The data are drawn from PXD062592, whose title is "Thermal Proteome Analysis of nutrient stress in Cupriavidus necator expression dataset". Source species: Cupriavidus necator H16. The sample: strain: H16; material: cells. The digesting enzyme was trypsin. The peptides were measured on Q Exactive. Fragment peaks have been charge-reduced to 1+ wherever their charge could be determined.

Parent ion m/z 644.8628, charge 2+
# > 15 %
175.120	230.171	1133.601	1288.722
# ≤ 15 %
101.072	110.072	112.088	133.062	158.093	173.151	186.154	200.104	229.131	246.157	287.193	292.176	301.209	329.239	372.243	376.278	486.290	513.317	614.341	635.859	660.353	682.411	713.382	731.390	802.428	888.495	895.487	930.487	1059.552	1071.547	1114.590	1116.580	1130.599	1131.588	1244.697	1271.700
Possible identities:
- [TMT6plex]-GNTGTAAQIAR | 0.99
Modified residues: a TMT 6/10/11-plex tag on the N-terminus
Molecular formula: C50[13C]4H94N17[15N]O18
Calculated mass: 1287.7098 Da
Bond coverage: 8 of 10
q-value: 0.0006
Taxon: Cupriavidus necator
Neutral mass: 1287.711 Da
Peptide ends: one end was not made by the enzyme
Peak annotations: Imm-Q (101.072), Imm-R-NH3 (112.088), y(1)-NH3 (158.093), y(1) (175.120), y(2)-NH3 (229.131), intact tag (230.171), y(2) (246.157), b(1) (287.193), precursor-H2O++ (635.859), b(5) (660.353), b(6)-H2O (713.382), b(6) (731.390), b(7) (802.428), y(9) (888.495), b(8) (930.487), precursor (1288.722)